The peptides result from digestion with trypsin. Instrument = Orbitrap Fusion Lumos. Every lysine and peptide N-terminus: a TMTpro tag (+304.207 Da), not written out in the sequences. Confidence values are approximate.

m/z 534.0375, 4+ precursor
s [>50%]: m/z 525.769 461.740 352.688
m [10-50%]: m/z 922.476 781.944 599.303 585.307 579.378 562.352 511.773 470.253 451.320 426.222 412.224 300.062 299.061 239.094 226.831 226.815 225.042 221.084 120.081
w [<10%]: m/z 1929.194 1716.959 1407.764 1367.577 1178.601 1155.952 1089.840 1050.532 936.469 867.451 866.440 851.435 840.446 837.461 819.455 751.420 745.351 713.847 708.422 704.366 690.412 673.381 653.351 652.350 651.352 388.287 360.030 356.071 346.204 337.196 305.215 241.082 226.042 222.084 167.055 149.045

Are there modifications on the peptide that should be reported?
Modifications to report: none.

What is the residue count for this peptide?
The peptide is 12 residues long.

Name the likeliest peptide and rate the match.
FHDFAQFVEEQK, probability 0.99

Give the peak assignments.
immonium F	120.081
cleaved tag	305.215
y3-NH3 2+	346.204
b3 2+	352.688
b4 2+	426.222
y1	451.320
b5 2+	461.740
b6 2+	525.769
y2-NH3	562.352
y2	579.378
b7 2+	599.303
y3-H2O	690.412
b3	704.366
y3	708.422
y4-H2O	819.455
y4	837.461
b4	851.435
b5	922.476
b6	1050.532

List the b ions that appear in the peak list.
b3, b4, b5, b6 and b7.

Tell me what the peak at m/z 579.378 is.
m/z 579.378, ion y2, the last 2 residues (QK), charge 1+.

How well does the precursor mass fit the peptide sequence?
theoretical_mz=534.0370; error=+1.0 ppm.